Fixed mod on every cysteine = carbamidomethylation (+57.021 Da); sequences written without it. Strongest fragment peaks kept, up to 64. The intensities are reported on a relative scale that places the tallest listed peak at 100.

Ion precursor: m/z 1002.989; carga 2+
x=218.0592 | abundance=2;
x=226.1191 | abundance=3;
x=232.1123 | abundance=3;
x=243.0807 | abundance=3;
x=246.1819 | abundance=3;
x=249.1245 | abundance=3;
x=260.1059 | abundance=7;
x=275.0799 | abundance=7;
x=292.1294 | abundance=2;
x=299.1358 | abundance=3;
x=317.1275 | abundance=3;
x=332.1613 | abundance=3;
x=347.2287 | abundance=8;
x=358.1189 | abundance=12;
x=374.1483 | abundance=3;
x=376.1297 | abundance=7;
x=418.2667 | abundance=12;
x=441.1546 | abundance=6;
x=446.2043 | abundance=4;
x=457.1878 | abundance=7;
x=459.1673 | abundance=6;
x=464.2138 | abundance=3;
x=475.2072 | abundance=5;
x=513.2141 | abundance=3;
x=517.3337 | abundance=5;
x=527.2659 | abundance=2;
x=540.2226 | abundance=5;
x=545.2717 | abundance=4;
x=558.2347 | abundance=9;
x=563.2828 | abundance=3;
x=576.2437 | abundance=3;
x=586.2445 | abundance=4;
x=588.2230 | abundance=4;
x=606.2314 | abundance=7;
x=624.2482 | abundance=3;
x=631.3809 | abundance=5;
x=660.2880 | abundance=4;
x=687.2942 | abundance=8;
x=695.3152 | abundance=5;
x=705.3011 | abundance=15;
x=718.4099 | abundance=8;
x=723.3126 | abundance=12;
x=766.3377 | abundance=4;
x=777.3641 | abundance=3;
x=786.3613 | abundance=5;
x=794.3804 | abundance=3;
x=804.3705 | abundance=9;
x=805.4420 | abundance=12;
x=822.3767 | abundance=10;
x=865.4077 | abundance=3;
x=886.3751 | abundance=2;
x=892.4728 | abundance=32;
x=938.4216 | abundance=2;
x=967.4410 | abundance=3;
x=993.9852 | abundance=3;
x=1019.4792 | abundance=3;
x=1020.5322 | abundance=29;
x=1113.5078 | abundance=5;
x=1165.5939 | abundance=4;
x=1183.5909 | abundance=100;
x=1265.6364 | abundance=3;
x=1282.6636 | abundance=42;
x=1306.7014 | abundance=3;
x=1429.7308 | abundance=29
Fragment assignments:
| m/z | ion |
|---|---|
| 218.06 | internal CG |
| 232.11 | a2 |
| 246.18 | y2 |
| 249.12 | internal TF |
| 260.11 | b2 |
| 275.08 | internal CGG |
| 292.13 | internal YQ |
| 317.13 | b3 |
| 347.23 | y3 |
| 374.15 | b4 |
| 376.13 | internal CGGT |
| 418.27 | y4 |
| 457.19 | b5-H2O |
| 517.33 | y5 |
| 558.23 | b6-H2O |
| 576.24 | b6 |
| 631.38 | y6 |
| 695.32 | a7 |
| 705.30 | b7-H2O |
| 718.41 | y7 |
| 723.31 | b7 |
| 794.38 | a8 |
| 804.37 | b8-H2O |
| 805.44 | y8 |
| 822.38 | b8 |
| 892.47 | y9 |
| 967.44 | b9-H2O |
| 993.99 | p-H2O²⁺ |
| 1020.53 | y10 |
| 1113.51 | b10 |
| 1165.59 | y11-H2O |
| 1183.59 | y11 |
| 1265.64 | y12-NH3 |
| 1282.66 | y12 |
| 1429.73 | y13 |
Putative peptide: VCGGTTFVYQSSSNVATVK (99%)
Elemental formula: C86H137N23O30S | Theoretical neutral mass: 2003.9622 Da | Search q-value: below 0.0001 | Observed mass: 2003.963 Da | Residues whose order the peaks leave open: V1-C2, V18-K19

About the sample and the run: In terms of species, the sample is from Sus scrofa domesticus. Sample details: material: spermatozoa. Digestion: trypsin. Tandem mass spectra were obtained on TripleTOF 5600.